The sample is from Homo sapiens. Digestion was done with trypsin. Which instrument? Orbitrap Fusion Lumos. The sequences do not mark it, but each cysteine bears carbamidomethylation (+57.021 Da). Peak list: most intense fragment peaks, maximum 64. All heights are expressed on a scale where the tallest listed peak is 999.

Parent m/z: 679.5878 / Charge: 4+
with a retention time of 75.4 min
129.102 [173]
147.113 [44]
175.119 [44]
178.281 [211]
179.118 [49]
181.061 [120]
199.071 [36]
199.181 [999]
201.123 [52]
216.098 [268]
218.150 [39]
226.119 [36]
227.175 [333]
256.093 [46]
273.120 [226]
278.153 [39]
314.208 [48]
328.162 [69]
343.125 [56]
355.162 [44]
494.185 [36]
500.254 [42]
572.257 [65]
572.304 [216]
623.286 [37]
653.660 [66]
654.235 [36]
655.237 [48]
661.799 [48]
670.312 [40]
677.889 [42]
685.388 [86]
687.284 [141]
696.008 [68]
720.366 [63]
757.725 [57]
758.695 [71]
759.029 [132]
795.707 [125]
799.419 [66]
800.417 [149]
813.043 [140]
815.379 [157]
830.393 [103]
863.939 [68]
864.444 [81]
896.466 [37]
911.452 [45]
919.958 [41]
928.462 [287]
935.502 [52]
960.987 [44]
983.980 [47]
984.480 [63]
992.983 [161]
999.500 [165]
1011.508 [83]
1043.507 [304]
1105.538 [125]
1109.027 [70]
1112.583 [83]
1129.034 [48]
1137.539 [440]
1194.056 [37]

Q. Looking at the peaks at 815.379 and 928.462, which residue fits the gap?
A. The residue mass of leucine or isoleucine (L/I) is 113.084, which matches the gap of 113.083.

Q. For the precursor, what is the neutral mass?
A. It comes to 2714.322 Da, via (m/z − 1.00728) × 4.

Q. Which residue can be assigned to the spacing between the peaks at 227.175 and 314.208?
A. Here the gap is 87.033, a match for serine (S) with its residue mass of 87.032.

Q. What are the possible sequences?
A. LLSQGMTEEEEDKLLALKDFM(+15.99)MK
Probability correct: 0.85
Other candidates: LLSQGMTEEEEDKLLALKDFMM(+15.99)K (0.15)
Same sequence; the site is what is uncertain.

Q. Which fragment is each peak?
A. [(129.102, "y1-H2O"), (147.113, "y1"), (199.181, "a2"), (201.123, "int LS"), (216.098, "int SQ"), (227.175, "b2"), (273.120, "int SQG"), (278.153, "y2"), (314.208, "b3"), (500.254, "y8²⁺"), (572.257, "y4"), (623.286, "y5-CH4SO"), (687.284, "y5"), (696.008, "y17³⁺"), (758.695, "y19³⁺"), (759.029, "y19³⁺ 13C"), (799.419, "y13²⁺"), (815.379, "y6"), (830.393, "y21³⁺"), (863.939, "y14²⁺"), (864.444, "y14²⁺ 13C"), (919.958, "y15-NH3²⁺"), (928.462, "y7"), (935.502, "y8-CH4SO"), (960.987, "y16-CH4SO²⁺"), (983.980, "y16-H2O²⁺"), (984.480, "y16-NH3²⁺"), (992.983, "y16²⁺"), (999.500, "y8"), (1011.508, "y17-CH4SO²⁺"), (1043.507, "y17²⁺"), (1105.538, "y19-CH4SO²⁺"), (1109.027, "y18²⁺"), (1112.583, "y9"), (1129.034, "y19-NH3²⁺"), (1137.539, "y19²⁺")]

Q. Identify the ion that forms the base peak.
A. Assignment for m/z 199.181: a2, i.e. the first 2 residues (LL), charge 1+, minus CO.

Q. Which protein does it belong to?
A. Phosphoinositide 3-kinase regulatory subunit 4 (PIK3R4, Q99570), residues 774 to 796.